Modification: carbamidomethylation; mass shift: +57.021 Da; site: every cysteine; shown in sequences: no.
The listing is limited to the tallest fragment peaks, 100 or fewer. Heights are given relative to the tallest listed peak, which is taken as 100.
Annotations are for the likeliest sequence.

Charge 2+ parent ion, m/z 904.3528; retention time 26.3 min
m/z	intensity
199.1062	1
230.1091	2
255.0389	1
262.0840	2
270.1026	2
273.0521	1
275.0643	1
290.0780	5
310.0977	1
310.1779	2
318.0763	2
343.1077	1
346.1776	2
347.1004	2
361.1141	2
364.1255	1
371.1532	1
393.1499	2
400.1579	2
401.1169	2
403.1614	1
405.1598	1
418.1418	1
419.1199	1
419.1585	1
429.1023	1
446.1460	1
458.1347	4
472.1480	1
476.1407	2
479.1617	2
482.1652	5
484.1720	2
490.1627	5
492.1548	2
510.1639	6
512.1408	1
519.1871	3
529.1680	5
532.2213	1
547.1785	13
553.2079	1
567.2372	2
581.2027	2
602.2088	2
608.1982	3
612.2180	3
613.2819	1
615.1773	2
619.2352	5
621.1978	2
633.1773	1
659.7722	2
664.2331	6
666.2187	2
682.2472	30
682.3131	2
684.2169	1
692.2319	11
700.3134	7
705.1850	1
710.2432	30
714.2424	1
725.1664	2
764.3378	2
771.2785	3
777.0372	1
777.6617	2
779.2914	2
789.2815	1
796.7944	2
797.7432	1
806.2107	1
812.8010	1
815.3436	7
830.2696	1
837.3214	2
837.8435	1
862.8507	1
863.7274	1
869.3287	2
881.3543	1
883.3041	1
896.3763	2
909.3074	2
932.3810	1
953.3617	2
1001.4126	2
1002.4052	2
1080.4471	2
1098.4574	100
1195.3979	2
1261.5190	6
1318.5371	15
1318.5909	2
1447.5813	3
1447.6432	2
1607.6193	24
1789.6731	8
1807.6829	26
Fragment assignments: [(262.0840, "internal EC-28"), (290.0780, "internal EC"), (310.1779, "y2"), (343.1077, "b3-18"), (347.1004, "internal CEG"), (361.1141, "b3"), (419.1199, "internal ECE"), (472.1480, "b4-18"), (476.1407, "internal ECEG"), (490.1627, "b4"), (510.1639, "internal CEGY"), (519.1871, "a5"), (529.1680, "b5-18"), (547.1785, "b5"), (613.2819, "y5"), (659.7722, "y12^2"), (682.2472, "a6"), (682.3131, "y6-18"), (692.2319, "b6-18"), (700.3134, "y6"), (710.2432, "b6"), (789.2815, "b7-18"), (815.3436, "y7"), (1001.4126, "y9"), (1080.4471, "y10-18"), (1098.4574, "y10"), (1195.3979, "b11"), (1261.5190, "y11"), (1318.5371, "y12"), (1447.5813, "y13"), (1607.6193, "y14"), (1807.6829, "p")]
Suggested sequence: AECEGYPDADSSESYK (secure)
Calculated mass: 1806.6890 Da | Intensity explained: 71%

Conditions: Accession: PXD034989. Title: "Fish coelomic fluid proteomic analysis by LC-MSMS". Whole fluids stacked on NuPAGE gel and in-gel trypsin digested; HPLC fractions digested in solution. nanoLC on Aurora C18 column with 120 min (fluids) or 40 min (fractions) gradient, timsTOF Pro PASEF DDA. Proteolysis was carried out with trypsin. The instrument in this experiment was timsTOF Pro.